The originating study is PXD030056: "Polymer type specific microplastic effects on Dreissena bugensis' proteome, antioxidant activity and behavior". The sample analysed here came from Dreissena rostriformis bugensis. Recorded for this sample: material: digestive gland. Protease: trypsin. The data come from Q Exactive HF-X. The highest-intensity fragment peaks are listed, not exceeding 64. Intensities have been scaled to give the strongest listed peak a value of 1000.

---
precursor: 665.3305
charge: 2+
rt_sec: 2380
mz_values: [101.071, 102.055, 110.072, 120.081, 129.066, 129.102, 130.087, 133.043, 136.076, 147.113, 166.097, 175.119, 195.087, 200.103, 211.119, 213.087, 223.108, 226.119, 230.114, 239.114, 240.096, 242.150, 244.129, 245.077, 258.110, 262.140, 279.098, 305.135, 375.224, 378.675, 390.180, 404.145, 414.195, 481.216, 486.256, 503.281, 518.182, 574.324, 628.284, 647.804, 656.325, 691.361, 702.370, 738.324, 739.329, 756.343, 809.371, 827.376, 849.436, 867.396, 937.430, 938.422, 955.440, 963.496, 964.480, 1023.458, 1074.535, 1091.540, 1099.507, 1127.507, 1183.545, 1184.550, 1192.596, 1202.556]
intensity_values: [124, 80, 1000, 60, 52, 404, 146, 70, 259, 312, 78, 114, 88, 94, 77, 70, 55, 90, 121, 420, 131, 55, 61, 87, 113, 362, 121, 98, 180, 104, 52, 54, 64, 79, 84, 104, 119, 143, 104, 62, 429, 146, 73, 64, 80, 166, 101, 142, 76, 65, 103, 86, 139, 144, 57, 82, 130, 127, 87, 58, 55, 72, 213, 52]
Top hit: HTQNFQAQLDK
Posterior probability: 0.99
Calculated monoisotopic mass: 1328.6473 Da | Precursor error: -0.7 ppm
Annotated peaks: 101.07 is immonium Q; 110.07 is immonium H; 120.08 is immonium F; 129.10 is y1-H2O; 130.09 is y1-NH3; 147.11 is y1; 200.10 is internal QA; 211.12 is a2; 230.11 is internal TQ; 239.11 is b2; 242.15 is internal QL; 244.13 is y2-H2O; 262.14 is y2; 375.22 is y3; 378.68 is b6++; 390.18 is internal QNF; 414.20 is b7++; 481.22 is b4; 486.26 is y4-NH3; 503.28 is y4; 574.32 is y5; 628.28 is b5; 656.33 is precursor-H2O++; 738.32 is b6-H2O; 756.34 is b6; 809.37 is b7-H2O; 827.38 is b7; 937.43 is b8-H2O; 938.42 is b8-NH3; 955.44 is b8; 963.50 is y8; 1091.54 is y9; 1183.55 is b10; 1184.55 is b10 M+1; 1192.60 is y10